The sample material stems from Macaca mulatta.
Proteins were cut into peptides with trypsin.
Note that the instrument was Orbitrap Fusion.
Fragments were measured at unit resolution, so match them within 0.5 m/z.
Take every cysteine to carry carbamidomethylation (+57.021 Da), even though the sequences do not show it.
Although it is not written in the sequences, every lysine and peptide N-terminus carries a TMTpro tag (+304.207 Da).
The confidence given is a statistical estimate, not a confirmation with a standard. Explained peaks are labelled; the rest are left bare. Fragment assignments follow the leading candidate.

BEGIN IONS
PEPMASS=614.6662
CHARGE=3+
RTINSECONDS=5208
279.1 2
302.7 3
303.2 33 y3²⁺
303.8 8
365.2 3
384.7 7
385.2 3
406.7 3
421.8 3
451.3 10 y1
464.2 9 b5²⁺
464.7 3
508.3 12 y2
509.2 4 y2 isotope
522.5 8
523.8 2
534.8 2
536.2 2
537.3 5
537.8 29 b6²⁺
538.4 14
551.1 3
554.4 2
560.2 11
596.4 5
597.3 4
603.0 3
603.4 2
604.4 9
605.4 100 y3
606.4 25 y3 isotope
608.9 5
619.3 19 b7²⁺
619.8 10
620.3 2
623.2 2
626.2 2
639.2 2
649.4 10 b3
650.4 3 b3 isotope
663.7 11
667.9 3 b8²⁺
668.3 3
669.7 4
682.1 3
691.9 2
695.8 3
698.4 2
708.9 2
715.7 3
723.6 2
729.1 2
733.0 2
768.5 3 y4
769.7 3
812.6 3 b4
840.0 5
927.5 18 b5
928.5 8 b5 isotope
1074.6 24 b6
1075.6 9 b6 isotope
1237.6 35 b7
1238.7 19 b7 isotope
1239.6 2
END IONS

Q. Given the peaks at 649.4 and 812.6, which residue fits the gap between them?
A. Gap 163.2: tyrosine (Y), residue mass 163.1.

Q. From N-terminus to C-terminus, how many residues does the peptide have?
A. Its length is 10 residues.

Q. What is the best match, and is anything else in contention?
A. CLAYDFYPGK
Estimated probability: 99%
Could also be: nothing close

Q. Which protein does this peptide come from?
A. Zinc-alpha-2-glycoprotein (AZGP1, F6YWS9), residues 225 to 234 (not unique: other genes encoding it, 1).

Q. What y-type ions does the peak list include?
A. y1, y2, y3 and y4.

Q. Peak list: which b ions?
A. b3, b4, b5, b6, b7 and b8.

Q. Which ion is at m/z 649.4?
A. The ion observed at m/z 649.4 is b3. It represents the first 3 residues (CLA), charge 1+.